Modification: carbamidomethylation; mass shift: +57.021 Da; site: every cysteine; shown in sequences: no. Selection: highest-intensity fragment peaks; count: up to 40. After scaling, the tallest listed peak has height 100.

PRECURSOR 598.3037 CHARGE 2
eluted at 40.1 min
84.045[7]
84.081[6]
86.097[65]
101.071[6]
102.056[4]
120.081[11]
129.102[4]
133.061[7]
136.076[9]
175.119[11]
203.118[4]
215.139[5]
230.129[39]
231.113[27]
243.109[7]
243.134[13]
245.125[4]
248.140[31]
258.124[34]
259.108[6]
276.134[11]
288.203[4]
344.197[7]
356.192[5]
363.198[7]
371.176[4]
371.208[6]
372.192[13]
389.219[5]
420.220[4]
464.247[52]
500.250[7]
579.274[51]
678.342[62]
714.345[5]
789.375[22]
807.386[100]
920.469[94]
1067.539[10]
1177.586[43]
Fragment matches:
175.119: y1
363.198: y3
464.247: y4
579.274: y5
678.342: y6
807.386: y7
920.469: y8
1067.539: y9
276.134: b2
389.219: b3
245.125: y2-NH3
789.375: y7-H2O
258.124: b2-H2O
259.108: b2-NH3
371.208: b3-H2O
372.192: b3-NH3
500.250: b4-H2O
714.345: b6-H2O
101.071: a1
248.140: a2
215.139: internal IE-CO
243.134: internal IE
84.045: immonium E-H2O
86.097: immonium L/I
102.056: immonium E
120.081: immonium F
Best hit: QFIEVDTTSR
Assignment confidence: secure, 99%
PTMs: none
Intensity explained: 79%
Measured neutral mass: 1194.593 Da

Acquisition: The protease used was trypsin. The instrument used was Q Exactive.